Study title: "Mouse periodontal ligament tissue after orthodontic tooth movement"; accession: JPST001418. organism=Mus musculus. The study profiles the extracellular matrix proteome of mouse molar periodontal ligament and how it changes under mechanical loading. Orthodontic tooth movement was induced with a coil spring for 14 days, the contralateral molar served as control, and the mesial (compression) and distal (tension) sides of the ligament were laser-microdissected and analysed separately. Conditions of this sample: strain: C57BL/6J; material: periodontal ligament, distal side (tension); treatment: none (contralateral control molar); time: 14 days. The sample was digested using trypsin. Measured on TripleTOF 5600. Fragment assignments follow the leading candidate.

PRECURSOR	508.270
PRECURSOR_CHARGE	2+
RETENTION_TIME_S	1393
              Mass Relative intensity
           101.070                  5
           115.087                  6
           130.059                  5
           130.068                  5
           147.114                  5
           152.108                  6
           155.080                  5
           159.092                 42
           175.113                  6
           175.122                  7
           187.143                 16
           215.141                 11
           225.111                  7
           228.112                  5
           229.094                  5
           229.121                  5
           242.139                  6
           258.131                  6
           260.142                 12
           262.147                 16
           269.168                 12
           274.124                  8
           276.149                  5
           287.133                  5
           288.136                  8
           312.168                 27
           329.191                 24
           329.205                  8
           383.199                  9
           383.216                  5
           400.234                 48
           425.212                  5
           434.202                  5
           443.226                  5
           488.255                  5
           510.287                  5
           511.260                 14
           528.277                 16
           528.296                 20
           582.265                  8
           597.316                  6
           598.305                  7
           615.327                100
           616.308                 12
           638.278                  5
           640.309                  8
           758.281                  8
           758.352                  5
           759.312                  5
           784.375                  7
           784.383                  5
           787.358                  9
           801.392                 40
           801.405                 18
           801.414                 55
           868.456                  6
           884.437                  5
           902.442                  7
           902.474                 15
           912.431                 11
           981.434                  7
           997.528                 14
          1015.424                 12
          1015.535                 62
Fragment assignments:
101.070 immonium Q
159.092 immonium W
175.122 y1+
187.143 a2+
215.141 b2+
260.142 internal TW-CO
288.136 internal TW
312.168 y3-NH3+
329.191 y3+
383.199 y4-NH3+
383.216 b3-H2O+
400.234 y4+
443.226 y8-NH3++
488.255 b4+
511.260 y5-NH3+
528.296 y5+
597.316 y6-H2O+
598.305 b5-H2O+
615.327 y6+
616.308 b5+
784.375 y7-NH3+
784.383 b7+
801.405 y7+
884.437 y8-H2O+
902.442 y8+
1015.535 parent+
Match: LTWSQAPGR
Est. probability: 99%
Lower-ranked matches: none
Elemental formula: C45H70N14O13
Explained intensity: 57%
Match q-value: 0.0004
Protein: Collagen alpha-1(XII) chain (Col12a1, Q60847)
Species: Mus musculus
Neutral mass: 1014.525 Da
Residues whose order the peaks leave open: none